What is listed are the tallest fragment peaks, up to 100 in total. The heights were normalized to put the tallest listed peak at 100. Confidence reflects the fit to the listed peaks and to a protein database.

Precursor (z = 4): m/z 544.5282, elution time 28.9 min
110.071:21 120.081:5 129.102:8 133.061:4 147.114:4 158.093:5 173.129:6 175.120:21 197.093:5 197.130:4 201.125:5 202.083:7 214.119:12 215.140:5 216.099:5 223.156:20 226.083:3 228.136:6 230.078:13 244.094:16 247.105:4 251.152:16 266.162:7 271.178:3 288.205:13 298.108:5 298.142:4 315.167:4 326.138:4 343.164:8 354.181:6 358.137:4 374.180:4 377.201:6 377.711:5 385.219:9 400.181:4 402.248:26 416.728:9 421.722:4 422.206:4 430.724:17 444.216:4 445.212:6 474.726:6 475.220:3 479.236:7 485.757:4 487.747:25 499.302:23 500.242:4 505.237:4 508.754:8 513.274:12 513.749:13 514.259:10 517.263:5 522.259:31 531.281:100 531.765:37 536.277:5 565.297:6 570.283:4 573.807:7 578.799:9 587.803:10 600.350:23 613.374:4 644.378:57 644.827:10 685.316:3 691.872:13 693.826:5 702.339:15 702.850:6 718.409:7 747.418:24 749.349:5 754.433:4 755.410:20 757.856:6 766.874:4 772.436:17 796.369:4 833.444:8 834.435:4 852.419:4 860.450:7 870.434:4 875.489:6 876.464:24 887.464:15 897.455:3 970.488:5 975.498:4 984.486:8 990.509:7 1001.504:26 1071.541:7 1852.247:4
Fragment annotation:
- 110.071: Imm-H
- 158.093: y1-NH3
- 173.129: int(SI-CO)
- 175.120: y1
- 201.125: int(SI)
- 202.083: int(NS)
- 216.099: int(SQ)
- 228.136: int(LN)
- 230.078: int(ND)
- 244.094: int(DQ)
- 266.162: b2
- 271.178: y2-NH3
- 288.205: y2
- 315.167: int(LNS)
- 343.164: int(IND)
- 358.137: int(NDQ)
- 374.180: b6^2+
- 377.711: y6-H2O^2+
- 385.219: y3-NH3
- 402.248: y3
- 421.722: b7-H2O^2+
- 422.206: b7-NH3^2+
- 430.724: b7^2+
- 479.236: b8-NH3^2+
- 487.747: b8^2+
- 513.274: y4-H2O
- 514.259: y4-NH3
- 522.259: b9-H2O^2+
- 578.799: b10-H2O^2+
- 587.803: b10^2+
- 644.378: y5
- 644.827: b11^2+
- 693.826: b12-NH3^2+
- 702.339: b12^2+
- 754.433: y6-H2O
- 755.410: y6-NH3
- 757.856: b13-NH3^2+
- 772.436: y6
- 834.435: y14-H2O^2+
- 860.450: b7
- 870.434: y7-NH3
- 887.464: y7
- 984.486: y8-NH3
- 1001.504: y8
Possible identities:
1) HKHSQELNSINDQLENLR	secure
PTMs: none; Mass error: +0.4 ppm; Neutral mass: 2174.084 Da

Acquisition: Sample species: Drosophila melanogaster. S2 cells transfected with HA- or Flag-tagged Gox; RIPA lysis; immunoprecipitation with antibody magnetic beads; digestion; nanoLC C18 with LTQ-Orbitrap Velos Pro (CID, experiment 1) or Orbitrap Eclipse with Aurora column (HCD, experiments 2-3), data-dependent. Protease for the digest: trypsin.